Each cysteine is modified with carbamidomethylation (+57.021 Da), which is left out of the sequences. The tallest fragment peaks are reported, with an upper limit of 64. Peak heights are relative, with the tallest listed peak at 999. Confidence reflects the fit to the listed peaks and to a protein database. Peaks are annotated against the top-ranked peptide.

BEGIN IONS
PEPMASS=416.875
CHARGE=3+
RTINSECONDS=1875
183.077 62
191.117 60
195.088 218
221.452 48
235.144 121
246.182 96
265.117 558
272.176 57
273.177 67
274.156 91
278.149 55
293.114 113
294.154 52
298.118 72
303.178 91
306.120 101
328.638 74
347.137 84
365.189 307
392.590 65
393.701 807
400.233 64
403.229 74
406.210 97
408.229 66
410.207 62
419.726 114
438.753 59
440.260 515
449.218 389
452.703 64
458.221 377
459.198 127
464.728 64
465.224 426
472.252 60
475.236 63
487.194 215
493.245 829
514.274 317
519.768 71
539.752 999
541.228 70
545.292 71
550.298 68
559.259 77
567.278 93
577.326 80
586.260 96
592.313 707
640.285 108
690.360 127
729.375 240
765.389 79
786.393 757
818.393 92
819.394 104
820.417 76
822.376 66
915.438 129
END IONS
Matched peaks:
246.182	y2
406.210	y3
493.245	y4
592.313	y5
729.375	y6
365.189	y6²⁺
786.393	y7
393.701	y7²⁺
915.438	y8
458.221	y8²⁺
539.752	y9²⁺
475.236	y4-H2O
449.218	y8-H2O²⁺
195.088	int(GH)
265.117	int(YE-CO)
293.114	int(YE)
294.154	int(GHV)
347.137	int(VSC)
487.194	int(YEGH)
Peptide call: AVYEGHVSCVK
Conf.: confident, 99%
Not ruled out: nothing close
Protein match: Myotrophin (MTPN, P58546)
Protein's organism: Homo sapiens
Measured neutral mass: 1247.603 Da
Residues whose order the peaks leave open: A1-V2, V10-K11

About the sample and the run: Organism: Homo sapiens. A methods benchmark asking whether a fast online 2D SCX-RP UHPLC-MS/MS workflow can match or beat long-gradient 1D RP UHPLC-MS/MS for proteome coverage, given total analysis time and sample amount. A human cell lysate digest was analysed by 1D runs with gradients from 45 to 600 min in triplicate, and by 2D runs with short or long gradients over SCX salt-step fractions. Experimental condition: run type: fraction series; material: cell lysate tryptic digest; method: 2D SCX-RP UHPLC-MS/MS, long gradients; fraction: SCX 50 mM salt step. The method of fragmentation was HCD.